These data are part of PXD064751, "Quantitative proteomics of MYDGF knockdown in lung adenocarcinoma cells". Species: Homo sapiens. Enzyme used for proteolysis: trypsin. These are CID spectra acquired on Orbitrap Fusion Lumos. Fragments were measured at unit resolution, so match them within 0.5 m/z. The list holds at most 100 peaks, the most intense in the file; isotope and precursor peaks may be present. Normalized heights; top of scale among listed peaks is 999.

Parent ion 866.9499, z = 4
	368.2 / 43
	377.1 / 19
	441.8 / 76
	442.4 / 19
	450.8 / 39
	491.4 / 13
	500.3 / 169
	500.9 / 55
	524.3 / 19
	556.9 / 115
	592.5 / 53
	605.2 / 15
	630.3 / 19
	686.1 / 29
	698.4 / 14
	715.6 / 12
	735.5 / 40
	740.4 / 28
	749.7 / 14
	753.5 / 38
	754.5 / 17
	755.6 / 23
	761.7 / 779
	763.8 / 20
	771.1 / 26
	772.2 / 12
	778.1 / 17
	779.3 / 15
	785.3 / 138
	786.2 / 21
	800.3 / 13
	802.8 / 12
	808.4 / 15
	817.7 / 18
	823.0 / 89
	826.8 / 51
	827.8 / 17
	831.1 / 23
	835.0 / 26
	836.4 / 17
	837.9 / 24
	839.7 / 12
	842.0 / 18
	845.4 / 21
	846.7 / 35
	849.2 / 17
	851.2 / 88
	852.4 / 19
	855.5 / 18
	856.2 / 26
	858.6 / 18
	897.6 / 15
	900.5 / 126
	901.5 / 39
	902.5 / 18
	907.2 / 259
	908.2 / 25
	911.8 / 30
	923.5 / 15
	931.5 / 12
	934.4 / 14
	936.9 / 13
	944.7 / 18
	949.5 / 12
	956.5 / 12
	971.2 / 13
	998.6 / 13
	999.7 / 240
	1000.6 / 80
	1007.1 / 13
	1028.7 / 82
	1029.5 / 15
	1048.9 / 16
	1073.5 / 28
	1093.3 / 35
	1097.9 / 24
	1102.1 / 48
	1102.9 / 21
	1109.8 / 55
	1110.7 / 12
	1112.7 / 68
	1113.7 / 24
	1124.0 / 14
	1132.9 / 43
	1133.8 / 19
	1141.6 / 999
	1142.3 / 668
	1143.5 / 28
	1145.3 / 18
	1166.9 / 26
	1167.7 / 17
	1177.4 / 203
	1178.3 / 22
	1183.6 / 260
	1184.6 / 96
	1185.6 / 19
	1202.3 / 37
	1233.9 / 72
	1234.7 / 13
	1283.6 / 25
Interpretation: (tmt)-FM(ox)QTFVLAPEGSVPNK(tmt)FYVHNDM(ox)FR
Conf.: confident
PTMs: a TMT 6/10/11-plex tag on the N-terminus, oxidation on M2, a TMT 6/10/11-plex tag on K16 and oxidation on M23; Elemental formula: C154[13C]8H240N36[15N]2O42S2; Monoisotopic mass: 3463.7463 Da; Precursor error: +7.0 ppm; Backbone bonds with an ion: 8 of 24; Protein match: Ras GTPase-activating protein-binding protein 2 (G3BP2, Q9UN86); Location: 108-132
Ion assignments:
mz,ion
907.2,y12^2
1028.7,y15^2
1093.3,y16^2
1141.6,y17^2
761.7,y17^3
1177.4,y18^2
785.3,y18^3
1233.9,y19^2
823.0,y19^3
753.5,b4
900.5,b5
999.7,b6
500.3,b6^2
1112.7,b7
556.9,b7^2
1183.6,b8
735.5,b4-18
754.5,b4 iso1
901.5,b5 iso1
1000.6,b6 iso1
1113.7,b7 iso1